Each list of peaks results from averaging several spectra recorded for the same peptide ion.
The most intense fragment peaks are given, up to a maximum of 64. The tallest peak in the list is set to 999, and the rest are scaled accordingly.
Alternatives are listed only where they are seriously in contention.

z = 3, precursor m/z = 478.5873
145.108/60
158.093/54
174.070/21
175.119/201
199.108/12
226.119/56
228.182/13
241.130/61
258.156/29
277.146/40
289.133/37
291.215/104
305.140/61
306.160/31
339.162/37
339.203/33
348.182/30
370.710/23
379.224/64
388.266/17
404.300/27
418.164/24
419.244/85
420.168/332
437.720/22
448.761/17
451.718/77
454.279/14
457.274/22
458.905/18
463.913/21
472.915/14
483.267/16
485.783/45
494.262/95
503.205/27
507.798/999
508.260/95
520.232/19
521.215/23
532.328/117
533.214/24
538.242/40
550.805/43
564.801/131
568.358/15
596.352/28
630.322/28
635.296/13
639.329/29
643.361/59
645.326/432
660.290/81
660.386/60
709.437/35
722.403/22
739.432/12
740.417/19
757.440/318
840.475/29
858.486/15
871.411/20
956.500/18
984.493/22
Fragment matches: 175.119 (y1 +R) | 306.160 (y2 +M) | 419.244 (y3 +L) | 532.328 (y4 +L) | 660.386 (y5 +Q) | 757.440 (y6 +P) | 379.224 (y6(2+)) | 457.274 (y7(2+) +R) | 507.798 (y8(2+) +T) | 305.140 (b1 +(itraq4)-C(cam)) | 420.168 (b2 +D) | 521.215 (b3 +T) | 339.162 (b4(2+) +R) | 451.718 (b6(2+) +PQ) | 508.260 (b7(2+) +L) | 564.801 (b8(2+) +L) | 630.322 (b9(2+) +M) | 158.093 (y1-17) | 289.133 (y2-17) | 258.156 (y4-17(2+)) | 643.361 (y5-17) | 740.417 (y6-17) | 370.710 (y6-17(2+)) | 448.761 (y7-17(2+)) | 503.205 (b3-18) | 660.290 (b4-17) | 277.146 (a1) | 472.915 (precursor-17(3+)) | 226.119 (internal PQ) | 339.203 (internal PQL) | 483.267 (internal TRPQ) | 145.108 (cleaved tag)
ID: (itraq4)-C(cam)DTRPQLLMR
Assignment confidence: 0.99
PTMs: an iTRAQ 4-plex tag on the N-terminus and carbamidomethylation on C1 | Formula: C56[13C]3H104N19[15N]O17S2 | Theoretical neutral mass: 1432.7401 Da | Share of listed intensity explained: 71% | Backbone bonds with an ion: 9 of 9

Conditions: The sample comes from Plasmodium falciparum. MS/MS fragmentation: HCD.